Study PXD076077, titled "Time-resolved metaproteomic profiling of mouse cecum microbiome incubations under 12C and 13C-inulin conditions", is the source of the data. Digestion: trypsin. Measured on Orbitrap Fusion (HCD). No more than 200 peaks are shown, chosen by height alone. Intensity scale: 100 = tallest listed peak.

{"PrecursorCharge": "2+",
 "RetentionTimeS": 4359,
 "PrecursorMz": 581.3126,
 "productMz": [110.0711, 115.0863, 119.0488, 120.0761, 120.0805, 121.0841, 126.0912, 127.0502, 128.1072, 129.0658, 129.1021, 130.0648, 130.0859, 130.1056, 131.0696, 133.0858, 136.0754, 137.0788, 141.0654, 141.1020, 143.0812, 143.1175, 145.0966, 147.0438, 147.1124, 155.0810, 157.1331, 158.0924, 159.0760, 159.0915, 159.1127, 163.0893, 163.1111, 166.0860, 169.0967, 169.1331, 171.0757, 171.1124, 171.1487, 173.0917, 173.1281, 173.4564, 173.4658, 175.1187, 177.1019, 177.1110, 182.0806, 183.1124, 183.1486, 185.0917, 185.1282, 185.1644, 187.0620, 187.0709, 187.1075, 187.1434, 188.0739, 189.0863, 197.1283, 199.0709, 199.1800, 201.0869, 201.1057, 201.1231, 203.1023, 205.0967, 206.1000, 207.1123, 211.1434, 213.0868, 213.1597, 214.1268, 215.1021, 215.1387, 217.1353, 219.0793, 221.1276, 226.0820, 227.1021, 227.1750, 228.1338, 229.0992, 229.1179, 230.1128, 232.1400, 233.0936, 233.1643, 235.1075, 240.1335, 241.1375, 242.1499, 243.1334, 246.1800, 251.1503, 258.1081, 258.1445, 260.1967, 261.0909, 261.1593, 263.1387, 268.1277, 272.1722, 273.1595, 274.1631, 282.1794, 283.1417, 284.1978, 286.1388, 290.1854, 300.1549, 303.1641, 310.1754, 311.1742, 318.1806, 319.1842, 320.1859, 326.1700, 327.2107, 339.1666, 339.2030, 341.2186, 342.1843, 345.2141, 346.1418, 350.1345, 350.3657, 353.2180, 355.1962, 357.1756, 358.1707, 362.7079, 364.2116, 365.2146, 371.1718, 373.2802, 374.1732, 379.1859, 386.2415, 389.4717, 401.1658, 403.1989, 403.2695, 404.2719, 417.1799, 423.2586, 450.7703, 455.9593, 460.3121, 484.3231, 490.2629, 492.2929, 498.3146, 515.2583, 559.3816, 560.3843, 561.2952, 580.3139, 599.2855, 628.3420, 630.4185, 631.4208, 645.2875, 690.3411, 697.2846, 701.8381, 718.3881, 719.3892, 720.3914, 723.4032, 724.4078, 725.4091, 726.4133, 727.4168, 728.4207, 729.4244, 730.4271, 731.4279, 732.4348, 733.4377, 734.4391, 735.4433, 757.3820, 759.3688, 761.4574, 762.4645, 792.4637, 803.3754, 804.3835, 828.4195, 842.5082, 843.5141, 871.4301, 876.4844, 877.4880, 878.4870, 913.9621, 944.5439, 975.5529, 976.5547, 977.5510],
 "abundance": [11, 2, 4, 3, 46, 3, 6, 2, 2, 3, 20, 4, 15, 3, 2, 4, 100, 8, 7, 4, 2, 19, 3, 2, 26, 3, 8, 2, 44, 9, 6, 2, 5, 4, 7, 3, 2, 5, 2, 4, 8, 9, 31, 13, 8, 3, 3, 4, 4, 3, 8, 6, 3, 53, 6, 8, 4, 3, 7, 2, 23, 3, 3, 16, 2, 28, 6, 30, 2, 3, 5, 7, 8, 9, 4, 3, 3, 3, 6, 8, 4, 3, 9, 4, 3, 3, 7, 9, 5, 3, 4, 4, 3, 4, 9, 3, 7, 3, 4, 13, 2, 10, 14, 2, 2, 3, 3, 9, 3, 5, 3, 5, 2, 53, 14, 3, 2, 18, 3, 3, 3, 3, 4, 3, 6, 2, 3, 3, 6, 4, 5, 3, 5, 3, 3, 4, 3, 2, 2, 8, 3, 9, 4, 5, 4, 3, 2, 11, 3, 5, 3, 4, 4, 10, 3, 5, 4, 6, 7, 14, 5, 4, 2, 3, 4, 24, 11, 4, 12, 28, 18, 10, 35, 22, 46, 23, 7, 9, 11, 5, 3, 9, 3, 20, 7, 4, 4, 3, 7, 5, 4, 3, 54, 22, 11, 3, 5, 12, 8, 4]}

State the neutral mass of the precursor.
1160.611 Da = 2 × (m/z − 1.00728).

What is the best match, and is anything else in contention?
{"DAVDMAVSLLK": "99%"}

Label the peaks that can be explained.
129.1021	y1-H2O
130.0859	y1-NH3
130.1056	y1-H2O 13C
147.1124	y1
159.0760	a2
187.0709	b2
188.0739	b2 13C
258.1445	a3
260.1967	y2
268.1277	b3-H2O
286.1388	b3
346.1418	int(VDM)
373.2802	y3
401.1658	b4
417.1799	int(AVDM)
460.3121	y4
559.3816	y5
560.3843	y5 13C
630.4185	y6
631.4208	y6 13C
761.4574	y7
762.4645	y7 13C
876.4844	y8
877.4880	y8 13C
878.4870	y8 13C2
975.5529	y9
976.5547	y9 13C
977.5510	y9 13C2